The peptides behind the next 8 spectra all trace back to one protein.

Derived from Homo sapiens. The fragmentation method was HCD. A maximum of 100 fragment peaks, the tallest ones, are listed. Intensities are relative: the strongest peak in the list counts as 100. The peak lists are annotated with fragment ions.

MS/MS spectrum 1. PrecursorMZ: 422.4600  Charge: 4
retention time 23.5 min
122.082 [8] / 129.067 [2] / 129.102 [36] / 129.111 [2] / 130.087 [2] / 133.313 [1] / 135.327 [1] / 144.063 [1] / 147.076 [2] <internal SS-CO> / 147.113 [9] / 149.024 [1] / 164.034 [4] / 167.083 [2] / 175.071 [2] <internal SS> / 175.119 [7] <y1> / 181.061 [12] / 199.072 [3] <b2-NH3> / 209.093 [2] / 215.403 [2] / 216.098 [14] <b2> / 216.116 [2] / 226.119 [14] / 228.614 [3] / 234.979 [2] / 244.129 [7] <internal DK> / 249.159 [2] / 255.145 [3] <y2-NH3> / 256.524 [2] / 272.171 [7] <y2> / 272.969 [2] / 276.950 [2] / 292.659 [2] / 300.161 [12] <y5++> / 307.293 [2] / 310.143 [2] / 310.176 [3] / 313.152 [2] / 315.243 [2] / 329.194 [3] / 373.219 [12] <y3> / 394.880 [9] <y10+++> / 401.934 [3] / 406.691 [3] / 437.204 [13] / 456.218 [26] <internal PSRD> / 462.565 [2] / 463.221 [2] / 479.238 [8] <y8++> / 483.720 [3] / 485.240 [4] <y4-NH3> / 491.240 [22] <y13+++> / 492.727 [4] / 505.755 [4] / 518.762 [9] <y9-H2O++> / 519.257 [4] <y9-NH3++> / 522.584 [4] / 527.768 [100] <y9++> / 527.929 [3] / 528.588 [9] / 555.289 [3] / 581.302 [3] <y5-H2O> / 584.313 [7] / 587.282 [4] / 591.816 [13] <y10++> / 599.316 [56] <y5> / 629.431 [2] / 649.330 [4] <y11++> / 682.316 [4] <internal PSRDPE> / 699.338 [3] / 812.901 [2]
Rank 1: SQSSDKPSRDPETPR
Confidence in the match: good

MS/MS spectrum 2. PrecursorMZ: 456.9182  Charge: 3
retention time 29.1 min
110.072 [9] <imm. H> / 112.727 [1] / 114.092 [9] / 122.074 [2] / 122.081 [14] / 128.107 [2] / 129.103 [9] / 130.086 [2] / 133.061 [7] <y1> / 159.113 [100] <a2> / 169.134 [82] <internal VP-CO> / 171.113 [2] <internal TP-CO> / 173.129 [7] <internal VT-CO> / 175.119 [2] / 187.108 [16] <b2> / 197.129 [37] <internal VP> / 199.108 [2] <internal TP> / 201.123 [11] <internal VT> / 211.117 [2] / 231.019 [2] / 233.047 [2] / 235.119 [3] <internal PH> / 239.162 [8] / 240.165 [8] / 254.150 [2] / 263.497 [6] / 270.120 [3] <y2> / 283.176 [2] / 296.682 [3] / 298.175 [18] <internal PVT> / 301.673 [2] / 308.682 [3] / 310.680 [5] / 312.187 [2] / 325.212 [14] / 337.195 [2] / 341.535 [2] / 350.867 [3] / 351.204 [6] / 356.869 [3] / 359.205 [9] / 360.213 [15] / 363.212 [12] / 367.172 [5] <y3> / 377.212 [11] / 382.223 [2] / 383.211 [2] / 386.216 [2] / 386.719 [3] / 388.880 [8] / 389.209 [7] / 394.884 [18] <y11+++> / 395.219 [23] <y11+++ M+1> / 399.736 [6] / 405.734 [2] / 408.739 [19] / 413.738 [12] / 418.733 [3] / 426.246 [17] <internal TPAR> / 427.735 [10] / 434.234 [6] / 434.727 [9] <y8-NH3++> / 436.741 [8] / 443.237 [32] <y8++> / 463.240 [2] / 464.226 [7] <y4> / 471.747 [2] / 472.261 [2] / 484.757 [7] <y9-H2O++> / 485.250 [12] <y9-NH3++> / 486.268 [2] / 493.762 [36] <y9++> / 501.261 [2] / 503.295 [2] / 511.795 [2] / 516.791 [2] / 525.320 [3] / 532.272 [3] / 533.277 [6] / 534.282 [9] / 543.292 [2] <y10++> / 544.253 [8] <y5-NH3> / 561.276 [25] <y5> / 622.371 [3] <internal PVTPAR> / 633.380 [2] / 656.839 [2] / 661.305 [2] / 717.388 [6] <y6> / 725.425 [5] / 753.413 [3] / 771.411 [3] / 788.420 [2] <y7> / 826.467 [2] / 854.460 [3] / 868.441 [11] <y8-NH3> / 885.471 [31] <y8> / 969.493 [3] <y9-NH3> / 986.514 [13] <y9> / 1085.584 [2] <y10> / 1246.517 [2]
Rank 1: SVPVTPARPPPHN
Confidence in the match: firm

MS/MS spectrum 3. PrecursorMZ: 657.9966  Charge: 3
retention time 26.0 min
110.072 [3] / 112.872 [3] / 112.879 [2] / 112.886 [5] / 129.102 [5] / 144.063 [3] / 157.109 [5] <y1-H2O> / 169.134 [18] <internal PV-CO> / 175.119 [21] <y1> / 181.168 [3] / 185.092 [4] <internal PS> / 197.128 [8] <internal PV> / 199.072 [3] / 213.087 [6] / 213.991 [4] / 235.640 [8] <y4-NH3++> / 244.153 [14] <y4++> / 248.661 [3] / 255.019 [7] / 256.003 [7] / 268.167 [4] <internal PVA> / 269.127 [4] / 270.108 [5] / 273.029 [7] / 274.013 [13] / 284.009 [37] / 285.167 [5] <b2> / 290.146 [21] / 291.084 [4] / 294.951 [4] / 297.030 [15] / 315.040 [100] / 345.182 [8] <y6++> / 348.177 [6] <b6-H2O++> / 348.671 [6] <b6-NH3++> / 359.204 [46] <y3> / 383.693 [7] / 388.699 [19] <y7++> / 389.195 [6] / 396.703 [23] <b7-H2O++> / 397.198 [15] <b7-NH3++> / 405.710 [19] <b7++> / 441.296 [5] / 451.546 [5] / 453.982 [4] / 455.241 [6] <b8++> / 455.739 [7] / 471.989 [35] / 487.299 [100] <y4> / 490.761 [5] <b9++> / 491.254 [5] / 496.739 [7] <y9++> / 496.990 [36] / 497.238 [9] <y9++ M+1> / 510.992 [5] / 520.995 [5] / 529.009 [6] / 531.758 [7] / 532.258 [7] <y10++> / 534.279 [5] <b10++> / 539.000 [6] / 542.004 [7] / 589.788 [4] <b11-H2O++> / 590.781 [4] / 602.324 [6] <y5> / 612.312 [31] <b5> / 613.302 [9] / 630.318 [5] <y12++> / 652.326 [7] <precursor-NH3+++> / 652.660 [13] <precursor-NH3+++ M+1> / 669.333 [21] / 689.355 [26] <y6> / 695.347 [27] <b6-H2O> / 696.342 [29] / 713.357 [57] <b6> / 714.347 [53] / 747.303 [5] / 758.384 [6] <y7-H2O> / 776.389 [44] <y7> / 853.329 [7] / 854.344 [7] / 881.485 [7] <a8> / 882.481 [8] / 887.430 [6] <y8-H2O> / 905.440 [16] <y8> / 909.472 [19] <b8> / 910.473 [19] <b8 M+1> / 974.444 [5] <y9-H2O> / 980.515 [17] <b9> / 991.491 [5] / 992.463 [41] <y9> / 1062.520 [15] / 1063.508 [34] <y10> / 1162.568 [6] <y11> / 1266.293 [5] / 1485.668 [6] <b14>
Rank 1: RQPTETPVASQ[Deamidated]SSDKPSR
Confidence in the match: firm

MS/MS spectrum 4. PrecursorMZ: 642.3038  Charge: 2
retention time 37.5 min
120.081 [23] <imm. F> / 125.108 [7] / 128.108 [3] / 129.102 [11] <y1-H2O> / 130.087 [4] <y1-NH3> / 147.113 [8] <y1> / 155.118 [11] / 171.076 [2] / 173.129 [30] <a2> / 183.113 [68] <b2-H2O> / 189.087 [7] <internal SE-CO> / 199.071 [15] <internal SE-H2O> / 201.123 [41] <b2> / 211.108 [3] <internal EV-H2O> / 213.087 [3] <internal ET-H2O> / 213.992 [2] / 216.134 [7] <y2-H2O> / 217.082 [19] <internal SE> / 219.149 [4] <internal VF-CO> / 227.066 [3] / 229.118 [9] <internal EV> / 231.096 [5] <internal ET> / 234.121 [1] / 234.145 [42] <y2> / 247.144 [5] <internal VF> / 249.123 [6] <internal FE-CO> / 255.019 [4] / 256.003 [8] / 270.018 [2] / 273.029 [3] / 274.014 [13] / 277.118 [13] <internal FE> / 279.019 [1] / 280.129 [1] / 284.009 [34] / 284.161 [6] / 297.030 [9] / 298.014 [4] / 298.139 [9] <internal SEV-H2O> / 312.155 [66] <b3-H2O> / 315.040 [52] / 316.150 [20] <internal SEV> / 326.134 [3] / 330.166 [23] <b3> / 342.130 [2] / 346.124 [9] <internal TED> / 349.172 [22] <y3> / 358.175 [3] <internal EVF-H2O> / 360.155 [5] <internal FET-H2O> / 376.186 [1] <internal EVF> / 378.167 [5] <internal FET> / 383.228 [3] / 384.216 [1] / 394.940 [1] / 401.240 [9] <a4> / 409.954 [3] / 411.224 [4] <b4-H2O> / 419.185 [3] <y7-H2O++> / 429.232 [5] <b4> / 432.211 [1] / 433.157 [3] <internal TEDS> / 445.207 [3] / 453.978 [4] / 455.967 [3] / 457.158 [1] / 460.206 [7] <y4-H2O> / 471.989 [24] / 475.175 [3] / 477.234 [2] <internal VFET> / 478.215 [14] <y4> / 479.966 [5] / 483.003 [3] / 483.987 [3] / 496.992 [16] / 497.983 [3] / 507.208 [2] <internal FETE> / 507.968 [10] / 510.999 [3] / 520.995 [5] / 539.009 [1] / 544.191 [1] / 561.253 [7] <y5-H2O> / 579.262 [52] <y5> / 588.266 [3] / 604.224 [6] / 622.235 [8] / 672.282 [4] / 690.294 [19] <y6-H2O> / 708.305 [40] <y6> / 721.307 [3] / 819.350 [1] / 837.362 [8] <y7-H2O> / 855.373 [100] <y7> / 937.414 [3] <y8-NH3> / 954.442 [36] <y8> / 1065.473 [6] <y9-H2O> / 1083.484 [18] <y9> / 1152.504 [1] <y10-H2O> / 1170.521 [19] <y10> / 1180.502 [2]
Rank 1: LSEVFETEDSK
Confidence in the match: firm

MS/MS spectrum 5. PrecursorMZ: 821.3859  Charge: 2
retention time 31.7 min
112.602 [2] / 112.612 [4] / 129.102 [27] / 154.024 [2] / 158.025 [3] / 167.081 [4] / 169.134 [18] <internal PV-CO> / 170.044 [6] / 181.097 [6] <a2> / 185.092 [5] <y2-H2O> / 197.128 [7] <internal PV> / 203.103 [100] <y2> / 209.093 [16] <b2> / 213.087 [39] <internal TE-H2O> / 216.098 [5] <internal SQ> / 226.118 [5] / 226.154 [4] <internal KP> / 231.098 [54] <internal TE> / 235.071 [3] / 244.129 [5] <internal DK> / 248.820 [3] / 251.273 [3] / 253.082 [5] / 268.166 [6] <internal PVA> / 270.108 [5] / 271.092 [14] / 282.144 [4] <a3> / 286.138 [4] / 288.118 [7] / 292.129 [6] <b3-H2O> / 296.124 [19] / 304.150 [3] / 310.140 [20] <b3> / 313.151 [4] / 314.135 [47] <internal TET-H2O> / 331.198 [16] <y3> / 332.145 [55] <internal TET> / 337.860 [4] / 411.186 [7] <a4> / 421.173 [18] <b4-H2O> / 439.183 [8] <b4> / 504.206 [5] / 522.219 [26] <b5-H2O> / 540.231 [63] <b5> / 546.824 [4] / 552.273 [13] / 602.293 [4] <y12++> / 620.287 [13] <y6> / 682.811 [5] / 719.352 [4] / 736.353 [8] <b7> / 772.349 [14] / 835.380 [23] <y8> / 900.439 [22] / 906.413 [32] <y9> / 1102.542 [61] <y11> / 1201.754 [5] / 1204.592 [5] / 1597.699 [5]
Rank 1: [Gln->pyro-Glu]-QPTETPVASQSSDKPS
Confidence in the match: firm

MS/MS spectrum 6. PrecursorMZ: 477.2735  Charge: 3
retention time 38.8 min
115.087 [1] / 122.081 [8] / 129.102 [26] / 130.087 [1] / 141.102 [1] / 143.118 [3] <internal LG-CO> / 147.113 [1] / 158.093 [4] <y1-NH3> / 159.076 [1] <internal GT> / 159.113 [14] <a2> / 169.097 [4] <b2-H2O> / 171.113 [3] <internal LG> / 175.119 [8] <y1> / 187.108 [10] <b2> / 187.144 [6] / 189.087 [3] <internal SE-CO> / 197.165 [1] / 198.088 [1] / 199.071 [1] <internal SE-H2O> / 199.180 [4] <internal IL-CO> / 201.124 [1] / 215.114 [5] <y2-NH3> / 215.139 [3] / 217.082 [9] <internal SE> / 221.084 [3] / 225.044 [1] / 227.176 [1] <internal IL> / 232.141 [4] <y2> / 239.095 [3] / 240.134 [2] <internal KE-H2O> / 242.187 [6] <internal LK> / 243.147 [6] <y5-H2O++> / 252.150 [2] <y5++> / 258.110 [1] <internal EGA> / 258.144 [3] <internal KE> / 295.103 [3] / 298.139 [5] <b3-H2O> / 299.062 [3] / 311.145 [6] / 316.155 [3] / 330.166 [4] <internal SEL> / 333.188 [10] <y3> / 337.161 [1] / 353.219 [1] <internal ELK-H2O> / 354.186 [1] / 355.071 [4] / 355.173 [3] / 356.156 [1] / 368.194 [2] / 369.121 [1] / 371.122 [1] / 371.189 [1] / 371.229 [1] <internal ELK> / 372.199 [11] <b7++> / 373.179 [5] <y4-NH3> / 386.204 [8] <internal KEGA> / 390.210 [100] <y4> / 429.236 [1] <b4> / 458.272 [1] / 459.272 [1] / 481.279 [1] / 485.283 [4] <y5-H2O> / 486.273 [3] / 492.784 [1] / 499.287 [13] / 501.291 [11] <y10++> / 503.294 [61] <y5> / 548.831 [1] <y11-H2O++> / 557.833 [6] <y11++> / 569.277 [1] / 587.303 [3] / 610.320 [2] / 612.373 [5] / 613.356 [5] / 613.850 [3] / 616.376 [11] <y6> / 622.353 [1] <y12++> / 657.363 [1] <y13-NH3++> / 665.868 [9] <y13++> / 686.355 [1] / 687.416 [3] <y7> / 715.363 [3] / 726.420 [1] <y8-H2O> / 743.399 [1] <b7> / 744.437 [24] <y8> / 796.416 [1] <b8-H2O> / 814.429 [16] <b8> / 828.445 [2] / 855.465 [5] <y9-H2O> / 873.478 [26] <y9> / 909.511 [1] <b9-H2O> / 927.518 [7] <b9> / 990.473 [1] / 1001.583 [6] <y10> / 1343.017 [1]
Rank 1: VSELKEGAILGTGR
Confidence in the match: firm

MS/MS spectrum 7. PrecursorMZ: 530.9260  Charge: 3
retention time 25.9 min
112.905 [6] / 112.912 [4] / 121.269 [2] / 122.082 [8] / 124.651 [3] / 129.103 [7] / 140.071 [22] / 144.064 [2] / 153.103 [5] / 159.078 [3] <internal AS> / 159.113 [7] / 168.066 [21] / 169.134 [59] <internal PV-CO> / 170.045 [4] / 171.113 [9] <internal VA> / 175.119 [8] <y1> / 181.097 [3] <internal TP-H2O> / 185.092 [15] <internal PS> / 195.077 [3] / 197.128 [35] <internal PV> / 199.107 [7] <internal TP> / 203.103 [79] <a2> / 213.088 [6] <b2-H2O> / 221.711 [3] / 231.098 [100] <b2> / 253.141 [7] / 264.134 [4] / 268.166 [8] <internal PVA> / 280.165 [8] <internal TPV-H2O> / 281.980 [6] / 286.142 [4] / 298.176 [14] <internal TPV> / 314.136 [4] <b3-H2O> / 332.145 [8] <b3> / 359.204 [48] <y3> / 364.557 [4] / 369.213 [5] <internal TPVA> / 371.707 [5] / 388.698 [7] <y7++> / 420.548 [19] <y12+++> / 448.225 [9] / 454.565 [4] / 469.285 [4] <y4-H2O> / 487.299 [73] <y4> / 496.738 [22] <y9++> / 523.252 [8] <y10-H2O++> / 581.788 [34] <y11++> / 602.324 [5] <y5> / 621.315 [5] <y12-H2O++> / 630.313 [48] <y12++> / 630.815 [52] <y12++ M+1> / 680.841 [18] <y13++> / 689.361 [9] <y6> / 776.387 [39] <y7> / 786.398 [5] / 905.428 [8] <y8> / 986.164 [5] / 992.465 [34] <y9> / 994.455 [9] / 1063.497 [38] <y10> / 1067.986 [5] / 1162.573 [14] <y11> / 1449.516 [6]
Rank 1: TETPVASQ[Deamidated]SSDKPSR
Confidence in the match: firm

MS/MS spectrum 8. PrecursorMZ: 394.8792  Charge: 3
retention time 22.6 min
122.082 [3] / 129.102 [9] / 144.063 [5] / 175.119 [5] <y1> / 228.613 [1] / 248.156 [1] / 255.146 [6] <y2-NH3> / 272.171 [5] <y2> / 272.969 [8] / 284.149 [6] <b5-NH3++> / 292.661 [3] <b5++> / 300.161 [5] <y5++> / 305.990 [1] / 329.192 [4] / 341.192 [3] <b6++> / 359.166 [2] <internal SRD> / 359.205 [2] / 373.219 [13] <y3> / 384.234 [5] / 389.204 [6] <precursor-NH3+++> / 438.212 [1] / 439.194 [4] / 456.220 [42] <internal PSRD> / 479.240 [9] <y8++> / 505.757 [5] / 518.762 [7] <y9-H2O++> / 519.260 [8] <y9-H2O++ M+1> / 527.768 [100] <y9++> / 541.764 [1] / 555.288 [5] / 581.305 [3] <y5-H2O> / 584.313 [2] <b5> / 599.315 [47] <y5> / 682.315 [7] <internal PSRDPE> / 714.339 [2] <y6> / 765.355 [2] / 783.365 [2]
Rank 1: KPSRDPETPR
Confidence in the match: firm

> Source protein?
Cell division cycle-associated protein 3 (CDCA3, Q99618).

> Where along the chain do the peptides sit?
SVPVTPARPPPHN (6-18), LSEVFETEDSK (93-103), RQPTETPVASQSSDKPSR (156-173), QPTETPVASQSSDKPS (157-172), TETPVASQSSDKPSR (159-173), SQSSDKPSRDPETPR (165-179), KPSRDPETPR (170-179), VSELKEGAILGTGR (228-241).

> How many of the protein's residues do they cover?
62 of the 268 residues, or 23%.